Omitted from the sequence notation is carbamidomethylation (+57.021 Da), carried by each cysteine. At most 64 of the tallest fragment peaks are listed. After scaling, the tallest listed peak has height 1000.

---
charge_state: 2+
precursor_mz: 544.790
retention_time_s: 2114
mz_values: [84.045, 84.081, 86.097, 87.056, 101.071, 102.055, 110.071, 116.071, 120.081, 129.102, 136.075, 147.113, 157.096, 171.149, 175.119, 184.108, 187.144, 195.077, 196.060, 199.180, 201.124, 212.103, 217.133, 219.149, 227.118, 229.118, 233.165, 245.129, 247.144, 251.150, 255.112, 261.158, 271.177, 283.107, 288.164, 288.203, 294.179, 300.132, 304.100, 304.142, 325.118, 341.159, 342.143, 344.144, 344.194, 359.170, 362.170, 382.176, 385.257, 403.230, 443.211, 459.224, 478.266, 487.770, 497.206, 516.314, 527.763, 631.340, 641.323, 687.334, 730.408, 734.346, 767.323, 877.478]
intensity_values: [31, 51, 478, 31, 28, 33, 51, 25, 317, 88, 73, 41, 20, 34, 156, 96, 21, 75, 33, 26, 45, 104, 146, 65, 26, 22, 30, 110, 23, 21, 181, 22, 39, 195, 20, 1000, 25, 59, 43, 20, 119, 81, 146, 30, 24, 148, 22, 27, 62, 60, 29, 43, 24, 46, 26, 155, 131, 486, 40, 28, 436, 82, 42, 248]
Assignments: immonium L/I at 86.097, a1 at 87.056, immonium F at 120.081, y1 at 175.119, a2 at 184.108, b2-NH3 at 195.077, internal-DI-CO at 201.124, b2 at 212.103, internal-PF-CO at 217.133, internal-FV-CO at 219.149, internal-DI at 229.118, internal-PF at 245.129, internal-FV at 247.144, y2-NH3 at 271.177, y2 at 288.203, b3-H2O at 341.159, b3-NH3 at 342.143, internal-DID at 344.144, internal-PFV at 344.194, b3 at 359.170, internal-FVD at 362.170, y3 at 403.230, internal-VDID at 443.211, internal-PFVD at 459.224, y8++ at 487.770, y4 at 516.314, y5 at 631.340, internal-PFVDID at 687.334, y6 at 730.408, y7 at 877.478
Plausible peptides:
- NPFVDIDIR (0.99)
Formula: C49H77N13O15; Monoisotopic mass: 1087.5662 Da; Intensity explained: 73%; Cleavages seen: 8 of 8; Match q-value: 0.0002

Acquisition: Organism(s): Pocillopora acuta. Conditions of this sample: material: whole larvae (pool of 10); time: stage 4 settler. Proteolysis: trypsin. Peptides were fragmented with HCD and the spectra were recorded on Q Exactive HF.